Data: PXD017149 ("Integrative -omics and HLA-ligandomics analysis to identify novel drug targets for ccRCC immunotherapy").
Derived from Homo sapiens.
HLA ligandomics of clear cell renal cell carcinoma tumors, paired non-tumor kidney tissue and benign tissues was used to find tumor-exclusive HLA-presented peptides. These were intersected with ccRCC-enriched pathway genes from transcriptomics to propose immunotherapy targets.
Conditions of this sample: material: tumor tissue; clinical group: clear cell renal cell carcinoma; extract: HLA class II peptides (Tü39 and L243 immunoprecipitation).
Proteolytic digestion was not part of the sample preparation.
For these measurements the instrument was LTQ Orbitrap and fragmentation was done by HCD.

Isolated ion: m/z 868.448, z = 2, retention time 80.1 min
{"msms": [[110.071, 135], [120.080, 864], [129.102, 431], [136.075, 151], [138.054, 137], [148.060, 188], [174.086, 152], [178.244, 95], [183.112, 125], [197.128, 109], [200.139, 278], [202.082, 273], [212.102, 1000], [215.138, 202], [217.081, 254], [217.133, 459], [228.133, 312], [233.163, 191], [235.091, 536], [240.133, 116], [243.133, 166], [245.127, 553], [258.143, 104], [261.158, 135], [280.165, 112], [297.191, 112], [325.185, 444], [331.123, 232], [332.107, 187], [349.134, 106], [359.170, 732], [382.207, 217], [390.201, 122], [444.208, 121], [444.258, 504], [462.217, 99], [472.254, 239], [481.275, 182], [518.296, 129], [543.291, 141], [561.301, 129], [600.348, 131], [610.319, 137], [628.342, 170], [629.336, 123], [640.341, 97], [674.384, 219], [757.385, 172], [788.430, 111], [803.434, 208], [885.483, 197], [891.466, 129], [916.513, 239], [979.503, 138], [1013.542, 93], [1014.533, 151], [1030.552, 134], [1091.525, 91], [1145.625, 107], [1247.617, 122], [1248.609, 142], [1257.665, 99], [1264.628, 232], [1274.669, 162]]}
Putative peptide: FPNIGVEKFLELNSE
Probability: 99%
Could also be: n/a
Modified residues: none
Molecular formula: C80H122N18O25
Theoretical neutral mass: 1734.8829 Da
Share of listed intensity explained: 77%
Protein match: Disintegrin and metalloproteinase domain-containing protein 10 (ADAM10, O14672)
Position in protein: 292-306
Species: Homo sapiens
Stretches of unproven order: F1-P2, G5-V6, F9-L10
Peak annotations: 120.080 (immonium F), 148.060 (y1), 174.086 (int. NS-CO), 200.139 (int. NI-CO), 202.082 (int. NS), 212.102 (int. PN), 215.138 (int. LE-CO), 217.081 (y2-H2O), 217.133 (a2), 228.133 (int. NI), 233.163 (int. FL-CO), 235.091 (y2), 240.133 (int. EK-H2O), 243.133 (int. LE), 245.127 (b2), 258.143 (int. EK), 261.158 (int. FL), 325.185 (int. PNI), 331.123 (y3-H2O), 332.107 (y3-NH3), 349.134 (y3), 359.170 (b3), 382.207 (int. PNIG), 390.201 (int. FLE), 444.208 (y4-H2O), 444.258 (a4), 462.217 (y4), 472.254 (b4), 481.275 (int. PNIGV), 518.296 (int. EKFL), 600.348 (a6), 610.319 (int. PNIGVE), 628.342 (b6), 757.385 (b7), 885.483 (b8), 979.503 (y8), 1014.533 (b9-H2O), 1091.525 (y9-NH3), 1145.625 (b10), 1247.617 (y11-NH3), 1264.628 (y11), 1274.669 (b11)